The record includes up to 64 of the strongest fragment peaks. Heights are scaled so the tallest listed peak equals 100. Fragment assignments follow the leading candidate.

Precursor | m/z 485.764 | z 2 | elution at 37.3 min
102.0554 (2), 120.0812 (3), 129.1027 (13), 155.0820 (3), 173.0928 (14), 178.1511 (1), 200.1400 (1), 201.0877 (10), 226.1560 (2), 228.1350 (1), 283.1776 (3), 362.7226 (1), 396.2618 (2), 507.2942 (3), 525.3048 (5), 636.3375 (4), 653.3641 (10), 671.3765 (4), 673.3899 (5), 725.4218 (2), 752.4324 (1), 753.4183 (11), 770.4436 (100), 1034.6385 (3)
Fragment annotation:
102.0554 → imm. E
155.0820 → internal PG
173.0928 → a2
201.0877 → b2
228.1350 → y2-H2O
283.1776 → internal PGK
396.2618 → internal PGKL
525.3048 → internal PGKLE
653.3641 → internal PGKLEQ
673.3899 → y6
752.4324 → y7-H2O
753.4183 → y7-NH3
770.4436 → y7
Suggested sequence: AEPGKLEQV [90%]; else KANIPEVEA [5%]
Mods: none
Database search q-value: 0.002
Source protein: Genetic suppressor element 1 (GSE1, Q14687)
Residues: 947-955
Neutral mass: 969.513 Da

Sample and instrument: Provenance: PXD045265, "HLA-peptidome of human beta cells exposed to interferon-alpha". Source organism: Homo sapiens. Sample conditions: strain: ECN90 beta-cell line; material: pancreatic beta cells; treatment: interferon-alpha; fraction: even HPLC fractions pool. Proteolytic digestion was not part of the sample preparation. Measurements were performed with Q Exactive HF as the instrument.